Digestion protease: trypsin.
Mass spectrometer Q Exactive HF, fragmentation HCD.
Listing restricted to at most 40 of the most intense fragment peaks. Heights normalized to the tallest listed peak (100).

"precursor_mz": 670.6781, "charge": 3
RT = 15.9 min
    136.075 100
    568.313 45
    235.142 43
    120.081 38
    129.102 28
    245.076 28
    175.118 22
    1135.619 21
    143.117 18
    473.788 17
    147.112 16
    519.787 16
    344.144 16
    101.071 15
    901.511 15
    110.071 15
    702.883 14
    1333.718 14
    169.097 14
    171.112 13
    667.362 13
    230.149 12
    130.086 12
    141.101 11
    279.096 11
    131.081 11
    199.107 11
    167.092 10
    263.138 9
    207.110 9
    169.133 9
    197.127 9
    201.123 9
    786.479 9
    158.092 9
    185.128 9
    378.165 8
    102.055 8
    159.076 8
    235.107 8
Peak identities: 175.118 = y1 | 786.479 = y7 | 901.511 = y8 | 519.787 = y9++ | 1135.619 = y10 | 568.313 = y10++ | 1333.718 = y12 | 667.362 = y12++ | 702.883 = y13++ | 263.138 = b2 | 378.165 = b3 | 158.092 = y1-NH3 | 235.142 = a2 | 141.101 = int(AP-CO) | 143.117 = int(VA-CO) | 169.097 = int(AP) | 171.112 = int(VA) | 199.107 = int(PT) | 201.123 = int(VT) | 245.076 = int(DE) | 279.096 = int(YD) | 344.144 = int(DEV) | 101.071 = immonium Q | 102.055 = immonium E | 110.071 = immonium H | 136.075 = immonium Y
Putative peptide: VYDEVAPTPHDQLGLVTR
Probability: 99%
Mass error: -4.6 ppm; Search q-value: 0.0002; Observed mass: 2009.012 Da